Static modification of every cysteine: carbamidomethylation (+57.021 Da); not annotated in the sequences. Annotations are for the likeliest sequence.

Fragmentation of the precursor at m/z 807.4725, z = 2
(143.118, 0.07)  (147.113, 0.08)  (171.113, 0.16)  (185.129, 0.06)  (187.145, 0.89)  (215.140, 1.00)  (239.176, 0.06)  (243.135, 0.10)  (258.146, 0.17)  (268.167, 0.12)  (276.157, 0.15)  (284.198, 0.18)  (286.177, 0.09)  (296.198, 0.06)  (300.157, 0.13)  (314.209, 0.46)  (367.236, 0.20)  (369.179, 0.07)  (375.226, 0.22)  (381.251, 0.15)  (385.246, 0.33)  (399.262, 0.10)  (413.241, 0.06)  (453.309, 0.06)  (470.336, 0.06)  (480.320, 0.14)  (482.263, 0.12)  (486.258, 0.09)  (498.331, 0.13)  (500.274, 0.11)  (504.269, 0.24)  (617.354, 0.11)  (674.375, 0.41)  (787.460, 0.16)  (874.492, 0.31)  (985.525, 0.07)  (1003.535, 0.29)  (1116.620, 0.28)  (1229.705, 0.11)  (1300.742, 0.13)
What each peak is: 143.118 [int VA-CO], 147.113 [y1], 171.113 [int VA], 185.129 [int AL], 187.145 [a2], 215.140 [b2], 243.135 [int LE], 258.146 [y2-H2O], 276.157 [y2], 284.198 [int LVA], 296.198 [b3-H2O], 300.157 [int GLE], 314.209 [b3], 367.236 [b4-H2O], 375.226 [y3], 385.246 [b4], 413.241 [int LGLE], 470.336 [a5], 480.320 [b5-H2O], 486.258 [y4-H2O], 498.331 [b5], 504.269 [y4], 617.354 [y5], 674.375 [y6], 787.460 [y7], 874.492 [y8], 985.525 [y9-H2O], 1003.535 [y9], 1116.620 [y10], 1229.705 [y11], 1300.742 [y12]
Proposed peptide: TLVALLESLGLEVEK
Assignment confidence: high
Other contenders: none
Molecular formula: C73H128N16O24; Calculated monoisotopic mass: 1612.9287 Da; Intensity explained: 89%; Cleavages seen: 13 of 14; Measured neutral mass: 1612.930 Da; Residues the ladder does not order: T1-L2

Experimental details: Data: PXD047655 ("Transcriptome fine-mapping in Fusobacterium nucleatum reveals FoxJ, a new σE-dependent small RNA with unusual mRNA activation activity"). The sample material stems from Fusobacterium nucleatum subsp. nucleatum ATCC 23726. The study maps transcript 5' and 3' ends in Fusobacterium nucleatum and characterises FoxJ, a sigma E-dependent small RNA. Proteomics compared cells overexpressing FoxJ from a plasmid with empty-plasmid controls, by analysis of an excised SDS gel band and by label-free total proteome analysis. Conditions of this sample: strain: ATCC 23726; material: cells; genome: NZ_CP028109.1. The peptides come from proteins digested with trypsin. These are HCD spectra acquired on Orbitrap Fusion.